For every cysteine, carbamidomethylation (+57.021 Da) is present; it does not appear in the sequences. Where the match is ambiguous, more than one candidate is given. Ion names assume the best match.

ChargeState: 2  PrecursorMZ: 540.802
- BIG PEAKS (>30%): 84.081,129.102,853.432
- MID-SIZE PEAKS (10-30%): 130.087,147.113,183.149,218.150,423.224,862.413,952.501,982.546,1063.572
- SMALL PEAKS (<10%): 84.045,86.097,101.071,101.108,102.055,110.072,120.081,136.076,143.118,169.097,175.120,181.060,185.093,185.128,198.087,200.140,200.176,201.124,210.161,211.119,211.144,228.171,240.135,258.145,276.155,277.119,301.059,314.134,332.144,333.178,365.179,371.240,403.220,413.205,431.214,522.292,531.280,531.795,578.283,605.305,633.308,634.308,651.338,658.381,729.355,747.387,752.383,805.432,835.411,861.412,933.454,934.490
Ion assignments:
147.113 → y(1) +K
276.155 → y(2) +E
423.224 → y(3) +F
522.292 → y(4) +V
651.338 → y(5) +E
752.383 → y(6) +T
853.432 → y(7) +T
952.501 → y(8) +V
228.171 → b(2) +KV
658.381 → b(6)
934.490 → b(8) +FE
129.102 → y(1)-H2O
130.087 → y(1)-NH3
258.145 → y(2)-H2O
634.308 → y(5)-NH3
210.161 → b(2)-H2O
211.144 → b(2)-NH3
101.108 → a(1)
200.176 → a(2)
531.795 → prec-H2O^2
314.134 → internal-TTE-H2O
332.144 → internal-TTE
431.214 → internal-VTTE
84.045 → E-H2O immonium
84.081 → K-NH3 immonium
102.055 → E immonium
120.081 → F immonium
Ranked matches:
  KVTTEVFEK: 0.99
Explained intensity: 71%; Bond coverage: 8 of 8; Neutral mass: 1079.589 Da; Order not fixed by the main ion series: none

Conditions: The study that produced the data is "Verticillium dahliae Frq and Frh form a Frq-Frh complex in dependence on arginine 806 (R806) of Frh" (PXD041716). Material from Verticillium dahliae JR2 was analysed. Sample details: strain: JR2; material: mycelium; medium: simulated xylem medium; time: 2 days; extract: GFP pull-down eluate. The protein sample was treated with trypsin for digestion. Spectra from Q Exactive HF. Fragment m/z values are singly charged equivalents where a charge could be assigned, and as recorded otherwise.